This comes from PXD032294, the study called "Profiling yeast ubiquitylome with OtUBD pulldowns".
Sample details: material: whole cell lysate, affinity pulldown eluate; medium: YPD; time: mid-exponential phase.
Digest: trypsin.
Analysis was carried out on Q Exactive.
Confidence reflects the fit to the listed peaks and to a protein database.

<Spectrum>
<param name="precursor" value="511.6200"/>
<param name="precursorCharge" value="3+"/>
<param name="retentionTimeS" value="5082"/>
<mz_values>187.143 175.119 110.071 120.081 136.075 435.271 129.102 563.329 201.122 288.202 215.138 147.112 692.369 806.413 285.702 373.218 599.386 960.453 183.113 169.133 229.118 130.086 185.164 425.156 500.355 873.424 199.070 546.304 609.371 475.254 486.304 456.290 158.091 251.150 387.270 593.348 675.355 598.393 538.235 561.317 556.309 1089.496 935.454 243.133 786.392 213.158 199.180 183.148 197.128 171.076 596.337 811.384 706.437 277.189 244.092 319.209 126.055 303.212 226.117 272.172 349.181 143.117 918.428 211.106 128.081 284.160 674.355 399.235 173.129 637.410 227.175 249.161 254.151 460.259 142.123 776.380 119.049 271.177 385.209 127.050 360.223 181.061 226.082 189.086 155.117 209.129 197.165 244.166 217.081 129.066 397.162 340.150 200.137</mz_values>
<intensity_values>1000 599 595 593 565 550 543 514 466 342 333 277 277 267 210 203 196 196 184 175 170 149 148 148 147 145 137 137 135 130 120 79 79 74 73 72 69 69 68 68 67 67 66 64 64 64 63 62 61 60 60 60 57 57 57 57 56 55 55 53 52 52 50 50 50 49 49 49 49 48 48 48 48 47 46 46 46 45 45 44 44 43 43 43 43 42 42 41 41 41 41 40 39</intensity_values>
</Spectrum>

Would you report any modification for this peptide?
No, there is none to report.

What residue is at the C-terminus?
Residue: arginine (R).

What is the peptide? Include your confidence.
KKDLLENEQFLR - 99%

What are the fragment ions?
120.081  immonium F
129.102  b2²⁺
158.091  y1-NH3
175.119  y1
271.177  y2-NH3
288.202  y2
435.271  y3
546.304  y4-NH3
563.329  y4
598.393  b5
674.355  y5-H2O
692.369  y5
806.413  y6
918.428  y7-NH3
935.454  y7